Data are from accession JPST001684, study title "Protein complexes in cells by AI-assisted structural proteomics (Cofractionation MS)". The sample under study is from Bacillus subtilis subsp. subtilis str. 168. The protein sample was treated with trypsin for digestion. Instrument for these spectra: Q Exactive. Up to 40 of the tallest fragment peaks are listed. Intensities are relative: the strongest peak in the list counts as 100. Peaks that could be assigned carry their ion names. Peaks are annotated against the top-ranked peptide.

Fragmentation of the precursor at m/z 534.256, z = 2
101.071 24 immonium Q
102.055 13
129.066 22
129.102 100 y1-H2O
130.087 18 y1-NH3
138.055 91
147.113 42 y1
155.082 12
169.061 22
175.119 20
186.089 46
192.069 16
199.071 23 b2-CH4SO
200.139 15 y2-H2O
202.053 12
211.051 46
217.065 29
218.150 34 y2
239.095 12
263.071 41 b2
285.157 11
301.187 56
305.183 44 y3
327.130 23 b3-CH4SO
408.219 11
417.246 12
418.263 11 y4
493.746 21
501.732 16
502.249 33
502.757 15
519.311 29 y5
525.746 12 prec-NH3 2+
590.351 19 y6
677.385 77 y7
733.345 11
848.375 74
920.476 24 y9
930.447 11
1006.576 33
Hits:
1. M(ox)DQSATLSAK, probability 99%
Modifications: oxidation on M1; Elemental formula: C42H74N12O18S; Theoretical neutral mass: 1066.4965 Da; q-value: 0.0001; Protein match: Ribosomal RNA small subunit methyltransferase H (rsmH, Q07876); Protein positions: 127-136; Species: Bacillus subtilis; Observed mass: 1066.497 Da; Order taken from the database: none